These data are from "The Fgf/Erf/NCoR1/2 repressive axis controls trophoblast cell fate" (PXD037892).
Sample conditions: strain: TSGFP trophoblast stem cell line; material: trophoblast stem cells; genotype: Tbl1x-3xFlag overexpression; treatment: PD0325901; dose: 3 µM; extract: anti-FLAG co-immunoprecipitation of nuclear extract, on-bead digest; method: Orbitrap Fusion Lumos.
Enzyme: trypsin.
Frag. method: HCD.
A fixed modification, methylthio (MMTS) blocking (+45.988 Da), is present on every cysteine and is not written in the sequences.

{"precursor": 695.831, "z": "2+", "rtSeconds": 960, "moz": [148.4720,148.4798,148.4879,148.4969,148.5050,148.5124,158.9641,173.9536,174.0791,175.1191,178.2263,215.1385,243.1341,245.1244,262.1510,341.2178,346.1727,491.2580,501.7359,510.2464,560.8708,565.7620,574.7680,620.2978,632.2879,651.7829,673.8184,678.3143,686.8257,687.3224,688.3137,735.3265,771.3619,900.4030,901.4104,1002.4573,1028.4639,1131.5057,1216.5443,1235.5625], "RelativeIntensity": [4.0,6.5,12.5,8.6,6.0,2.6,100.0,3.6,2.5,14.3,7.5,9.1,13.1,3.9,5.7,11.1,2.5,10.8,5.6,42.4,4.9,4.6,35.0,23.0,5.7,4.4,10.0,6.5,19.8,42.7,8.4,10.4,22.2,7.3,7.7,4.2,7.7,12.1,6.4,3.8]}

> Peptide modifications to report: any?
No, there is none to report.

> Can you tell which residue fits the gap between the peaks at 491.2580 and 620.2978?
Delta = 129.0398; match: glutamate (E) (residue mass 129.0426).

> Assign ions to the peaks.
175.1191 y1 +R; 262.1510 y2 +S; 491.2580 y4 +QT; 620.2978 y5 +E; 735.3265 y6 +D; 510.2464 y8^2 +QR; 574.7680 y9^2 +E; 243.1341 b2 +LE; 771.3619 b6; 900.4030 b7 +E; 1028.4639 b8 +Q; 1216.5443 b10 +TS; 245.1244 y2-17; 346.1727 y3-17; 1002.4573 y8-17; 501.7359 y8-17^2; 1131.5057 y9-17; 565.7620 y9-18^2; 215.1385 a2; 686.8257 prec-18^2; 687.3224 prec-17^2; 901.4104 b7 iso1

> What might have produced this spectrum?
LEEQRDEQTSR
Reliability: firm, 99%